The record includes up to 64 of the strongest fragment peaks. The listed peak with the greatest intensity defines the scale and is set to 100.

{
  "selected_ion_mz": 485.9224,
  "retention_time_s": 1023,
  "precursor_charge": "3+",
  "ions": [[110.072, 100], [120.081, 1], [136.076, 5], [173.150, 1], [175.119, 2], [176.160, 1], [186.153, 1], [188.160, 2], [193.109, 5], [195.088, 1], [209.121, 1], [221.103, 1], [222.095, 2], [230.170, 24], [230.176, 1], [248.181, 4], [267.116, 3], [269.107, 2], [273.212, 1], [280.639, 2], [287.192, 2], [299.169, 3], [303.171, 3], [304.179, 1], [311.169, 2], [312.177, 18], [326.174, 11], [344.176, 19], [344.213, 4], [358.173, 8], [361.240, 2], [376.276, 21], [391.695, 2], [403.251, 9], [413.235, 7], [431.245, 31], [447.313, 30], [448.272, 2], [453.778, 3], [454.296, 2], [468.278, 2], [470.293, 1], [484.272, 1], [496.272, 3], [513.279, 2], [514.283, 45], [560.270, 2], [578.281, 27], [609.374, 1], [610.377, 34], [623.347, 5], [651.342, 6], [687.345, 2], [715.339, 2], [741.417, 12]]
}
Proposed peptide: [+229.1629]-GGSM[+15.9949]HMYAK[+229.1629]
Est. probability: 99%
Molecular formula: C57[13C]8H104N14[15N]2O17S2
Monoisotopic mass: 1454.7416 Da
Share of listed intensity explained: 77%
Bonds covered: 8 of 8
Protein: Pyruvate dehydrogenase E1 component subunit alpha, somatic form, mitochondrial (PDHA1, P08559)
Organism: Homo sapiens
Observed mass: 1454.745 Da
Assigned peaks: 110.07 Imm-H; 136.08 Imm-Y; 230.17 whole tag; 269.11 int HM; 287.19 b1; 344.21 b2; 358.17 b5^2; 376.28 y1; 403.25 a3; 413.24 b3-H2O; 431.25 b3; 447.31 y2; 514.28 b4-CH4SO; 560.27 b4-H2O; 578.28 b4; 610.38 y3; 651.34 b5-CH4SO; 687.35 a5; 715.34 b5; 741.42 y4

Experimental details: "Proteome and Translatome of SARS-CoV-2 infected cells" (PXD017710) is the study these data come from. The sample was obtained from Homo sapiens. The proteins were cleaved with trypsin. The fragmentation method was HCD, and the measurements were made on Q Exactive HF.